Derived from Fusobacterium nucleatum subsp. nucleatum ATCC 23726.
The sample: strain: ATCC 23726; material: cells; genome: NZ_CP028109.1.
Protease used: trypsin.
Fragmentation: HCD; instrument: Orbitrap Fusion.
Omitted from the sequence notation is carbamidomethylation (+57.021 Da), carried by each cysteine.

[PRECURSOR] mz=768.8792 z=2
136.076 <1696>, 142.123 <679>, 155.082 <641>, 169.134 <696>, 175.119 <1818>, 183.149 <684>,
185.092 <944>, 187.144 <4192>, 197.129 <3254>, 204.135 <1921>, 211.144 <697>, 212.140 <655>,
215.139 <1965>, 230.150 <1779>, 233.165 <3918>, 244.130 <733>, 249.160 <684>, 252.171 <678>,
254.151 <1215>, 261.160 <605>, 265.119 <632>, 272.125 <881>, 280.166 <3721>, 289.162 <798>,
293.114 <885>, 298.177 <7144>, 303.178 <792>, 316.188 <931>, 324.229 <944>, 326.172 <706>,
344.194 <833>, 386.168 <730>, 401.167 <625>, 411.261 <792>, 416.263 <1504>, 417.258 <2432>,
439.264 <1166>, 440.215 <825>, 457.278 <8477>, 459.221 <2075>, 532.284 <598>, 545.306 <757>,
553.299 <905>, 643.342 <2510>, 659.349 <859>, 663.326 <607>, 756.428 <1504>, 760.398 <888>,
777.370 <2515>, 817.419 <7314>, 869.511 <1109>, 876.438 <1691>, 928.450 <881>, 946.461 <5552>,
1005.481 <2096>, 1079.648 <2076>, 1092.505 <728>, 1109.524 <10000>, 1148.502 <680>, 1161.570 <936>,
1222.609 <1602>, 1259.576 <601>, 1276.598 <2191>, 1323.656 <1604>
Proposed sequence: FLN[+0.9840]GVEVNMDNRK
Reliability: near certain, 98%
PTMs: deamidation on N3 | Elemental formula: C65H105N19O22S | Monoisotopic mass: 1535.7402 Da | Mass error: +2.4 ppm | Bond coverage: 7 of 12 | Source protein: Outer membrane protein (HMPREF0397_1296, D5RDL1) | Location: 196-208 | Protein's organism: Fusobacterium nucleatum
Assigned peaks: 233.17 a2, 261.16 b2, 417.26 y3, 663.33 y5, 777.37 y6, 876.44 y7, 1005.48 b9, 1161.57 y10, 1259.58 y11-17, 1276.60 y11